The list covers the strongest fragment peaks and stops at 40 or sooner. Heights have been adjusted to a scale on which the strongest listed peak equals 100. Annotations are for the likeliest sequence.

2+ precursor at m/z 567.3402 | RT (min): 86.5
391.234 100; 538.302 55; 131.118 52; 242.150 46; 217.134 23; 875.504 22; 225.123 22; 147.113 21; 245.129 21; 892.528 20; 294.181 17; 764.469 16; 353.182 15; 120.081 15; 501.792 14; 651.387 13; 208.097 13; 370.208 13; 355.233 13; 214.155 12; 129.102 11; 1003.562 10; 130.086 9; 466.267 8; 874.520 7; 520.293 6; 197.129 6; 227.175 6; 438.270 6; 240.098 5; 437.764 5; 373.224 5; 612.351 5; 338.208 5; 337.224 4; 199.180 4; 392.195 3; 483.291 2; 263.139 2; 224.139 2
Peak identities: 391.23 = y3, 538.30 = y4, 242.15 = b2, 217.13 = FP-CO internal, 875.50 = y7-NH3, 225.12 = b2-NH3, 147.11 = y1, 245.13 = FP internal, 892.53 = y7, 294.18 = y2, 764.47 = y6, 353.18 = b3-NH3, 120.08 = Imm-F, 651.39 = y5, 370.21 = b3, 355.23 = QLI internal, 214.16 = a2, 129.10 = y1-H2O, 1003.56 = y8-NH3, 130.09 = y1-NH3, 466.27 = b4-NH3, 520.29 = y4-H2O, 227.18 = LI internal, 373.22 = y3-H2O, 199.18 = LI-CO internal, 392.20 = FPF internal, 483.29 = b4, 224.14 = b2-H2O
Peptide call: LQQLIFPFK, high
Modified residues: none | Measured neutral mass: 1132.666 Da | Order not fixed by the main ion series: L1-Q2

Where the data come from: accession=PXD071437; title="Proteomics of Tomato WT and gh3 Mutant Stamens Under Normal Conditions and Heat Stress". The origin of the sample is Solanum lycopersicum. Sample conditions: strain: Micro-Tom; material: stamens from 10 mm floral buds. The digest was prepared with trypsin. Instrument: Q Exactive.